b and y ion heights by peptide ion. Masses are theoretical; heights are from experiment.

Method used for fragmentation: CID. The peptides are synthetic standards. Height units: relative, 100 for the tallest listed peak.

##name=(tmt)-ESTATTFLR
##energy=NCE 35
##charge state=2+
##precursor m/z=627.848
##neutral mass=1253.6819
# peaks
175.12(1) "y(1)",
288.20(9) "y(2)",
354.71(2) "y(6) 2+",
359.21(56) "b(1)",
435.27(11) "y(3)",
446.24(19) "b(2)",
536.32(12) "y(4)",
547.29(25) "b(3)",
637.37(14) "y(5)",
708.40(25) "y(6)",
719.38(38) "b(5)",
809.45(28) "y(7)",
820.42(66) "b(6)",
896.48(100) "y(8)",
967.49(75) "b(7)",
1080.58(66) "b(8)"
END

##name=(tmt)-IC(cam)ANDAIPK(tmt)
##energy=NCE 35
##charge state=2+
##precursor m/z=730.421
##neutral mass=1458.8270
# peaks
343.25(6) "b(1)",
376.28(8) "y(1)",
473.33(100) "y(2)",
503.28(6) "b(2)",
574.32(5) "b(3)",
586.41(4) "y(3)",
657.45(33) "y(4)",
688.36(4) "b(4)",
772.48(3) "y(5)",
803.39(54) "b(5)",
874.43(27) "b(6)",
886.52(4) "y(6)",
957.56(4) "y(7)",
987.51(73) "b(7)",
1084.57(1) "b(8)",
1117.59(10) "y(8)"
END

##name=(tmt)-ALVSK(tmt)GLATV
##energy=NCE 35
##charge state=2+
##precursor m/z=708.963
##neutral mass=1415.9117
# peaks
301.21(10) "b(1)",
414.29(17) "b(2)",
479.33(16) "b(5) 2+",
507.84(19) "b(6) 2+",
513.36(14) "b(3)",
564.38(51) "b(7) 2+",
599.90(100) "b(8) 2+",
650.42(51) "b(9) 2+",
817.53(5) "y(6)",
904.57(25) "y(7)",
957.65(1) "b(5)",
1003.63(15) "y(8)",
1014.67(1) "b(6)",
1116.72(11) "y(9)",
1127.76(1) "b(7)",
1198.79(2) "b(8)"
END

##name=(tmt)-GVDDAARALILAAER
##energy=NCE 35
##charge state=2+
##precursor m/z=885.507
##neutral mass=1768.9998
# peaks
287.19(2) "b(1)",
375.20(2) "y(3)",
386.26(7) "b(2)",
446.24(5) "y(4)",
501.29(59) "b(3)",
506.82(2) "y(9) 2+",
542.34(5) "y(10) 2+",
559.32(7) "y(5)",
577.85(93) "y(11) 2+",
606.35(9) "b(10) 2+",
616.31(93) "b(4)",
635.37(100) "y(12) 2+",
662.89(18) "b(11) 2+",
672.40(20) "y(6)",
687.35(7) "b(5)",
692.88(9) "y(13) 2+",
698.41(18) "b(12) 2+",
733.93(27) "b(13) 2+",
742.41(7) "y(14) 2+",
758.39(7) "b(6)",
785.49(45) "y(7)",
798.45(68) "b(14) 2+",
856.53(36) "y(8)",
914.49(7) "b(7)",
985.53(2) "b(8)",
1012.63(2) "y(9)",
1083.66(2) "y(10)",
1098.61(5) "b(9)",
1154.70(57) "y(11)",
1211.69(9) "b(10)",
1269.73(34) "y(12)",
1324.78(9) "b(11)",
1395.82(5) "b(12)",
1466.85(7) "b(13)",
1595.90(48) "b(14)"
END

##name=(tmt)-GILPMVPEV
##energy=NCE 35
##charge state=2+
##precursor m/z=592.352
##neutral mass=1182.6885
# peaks
344.18(70) "y(3)",
443.25(2) "y(4)",
513.36(4) "b(3)",
574.29(7) "y(5)",
671.34(3) "y(6)",
741.45(2) "b(5)",
840.52(100) "b(6)"
END

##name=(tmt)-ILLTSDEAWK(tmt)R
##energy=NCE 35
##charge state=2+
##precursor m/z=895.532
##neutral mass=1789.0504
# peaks
343.25(26) "b(1)",
456.34(46) "b(2)",
459.77(8) "y(5) 2+",
517.29(1) "y(6) 2+",
532.38(6) "y(2)",
560.80(2) "y(7) 2+",
569.42(26) "b(3)",
611.32(2) "y(8) 2+",
667.87(5) "y(9) 2+",
670.47(10) "b(4)",
718.46(6) "y(3)",
724.41(9) "y(10) 2+",
757.50(7) "b(5)",
789.49(32) "y(4)",
808.48(21) "b(10) 2+",
872.53(100) "b(6)",
918.54(91) "y(5)",
1001.57(25) "b(7)",
1033.56(10) "y(6)",
1072.61(8) "b(8)",
1120.59(20) "y(7)",
1221.64(38) "y(8)",
1258.69(5) "b(9)",
1334.73(39) "y(9)",
1447.81(39) "y(10)",
1615.95(17) "b(10)"
END

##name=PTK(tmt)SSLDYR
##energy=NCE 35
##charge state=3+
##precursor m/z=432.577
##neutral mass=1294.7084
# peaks
175.12(8) "y(1)",
199.11(3) "b(2)",
278.69(11) "b(3) 2+",
283.65(1) "y(4) 2+",
322.20(5) "b(4) 2+",
327.17(1) "y(5) 2+",
338.18(65) "y(2)",
365.72(5) "b(5) 2+",
370.68(3) "y(6) 2+",
422.26(8) "b(6) 2+",
453.21(6) "y(3)",
479.77(100) "b(7) 2+",
549.31(37) "y(7) 2+",
556.37(3) "b(3)",
561.31(15) "b(8) 2+",
566.29(13) "y(4)",
599.84(26) "y(8) 2+",
653.33(6) "y(5)",
740.36(7) "y(6)"
END

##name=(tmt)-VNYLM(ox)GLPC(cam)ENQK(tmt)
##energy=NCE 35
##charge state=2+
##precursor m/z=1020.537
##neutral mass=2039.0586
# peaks
329.24(4) "b(1)",
376.28(10) "y(1)",
443.28(8) "b(2)",
504.33(5) "y(2)",
587.81(1) "y(8) 2+",
606.34(16) "b(3)",
618.38(13) "y(3)",
717.87(2) "y(10) 2+",
719.43(26) "b(4)",
747.42(6) "y(4)",
856.42(2) "y(12) 2+",
866.46(15) "b(5)",
907.45(4) "y(5)",
923.49(16) "b(6)",
1004.50(100) "y(6)",
1036.57(35) "b(7)",
1117.59(7) "y(7)",
1133.62(1) "b(8)",
1174.61(27) "y(8)",
1293.65(2) "b(9)",
1321.64(13) "y(9)",
1422.70(4) "b(10)",
1434.73(5) "y(10)",
1536.74(2) "b(11)",
1597.79(3) "y(11)",
1664.80(5) "b(12)",
1711.83(7) "y(12)"
END

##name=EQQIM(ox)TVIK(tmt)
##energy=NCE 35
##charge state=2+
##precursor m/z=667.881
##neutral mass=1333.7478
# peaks
376.28(80) "y(1)",
386.17(4) "b(3)",
475.30(3) "y(6) 2+",
489.36(100) "y(2)",
499.25(5) "b(4)",
539.33(12) "y(7) 2+",
588.43(21) "y(3)",
603.36(13) "y(8) 2+",
646.29(42) "b(5)",
689.48(20) "y(4)",
747.33(4) "b(6)",
836.51(29) "y(5)",
846.40(21) "b(7)",
949.60(9) "y(6)",
959.49(18) "b(8)",
1077.65(3) "y(7)"
END

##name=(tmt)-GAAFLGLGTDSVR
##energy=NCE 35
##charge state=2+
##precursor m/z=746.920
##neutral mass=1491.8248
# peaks
274.19(3) "y(2)",
287.19(10) "b(1)",
358.23(20) "b(2)",
361.22(82) "y(3)",
402.71(2) "y(8) 2+",
429.27(35) "b(3)",
459.26(5) "y(9) 2+",
476.25(5) "y(4)",
576.33(55) "b(4)",
577.29(12) "y(5)",
634.32(17) "y(6)",
689.42(61) "b(5)",
804.42(46) "y(8)",
859.52(37) "b(7)",
916.55(11) "b(8)",
917.51(32) "y(9)",
1017.59(9) "b(9)",
1064.57(26) "y(10)",
1132.62(100) "b(10)",
1135.61(23) "y(11)",
1206.65(8) "y(12)",
1219.65(11) "b(11)",
1318.72(15) "b(12)"
END

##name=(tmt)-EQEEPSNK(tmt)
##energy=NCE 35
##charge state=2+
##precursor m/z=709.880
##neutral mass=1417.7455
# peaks
337.71(1) "y(4) 2+",
359.21(16) "b(1)",
376.28(13) "y(1)",
487.27(13) "b(2)",
490.32(6) "y(2)",
577.35(6) "y(3)",
616.31(43) "b(3)",
674.40(100) "y(4)",
745.36(73) "b(4)",
803.45(18) "y(5)",
842.41(3) "b(5)",
929.44(3) "b(6)",
932.49(11) "y(6)",
1043.48(16) "b(7)",
1060.55(11) "y(7)"
END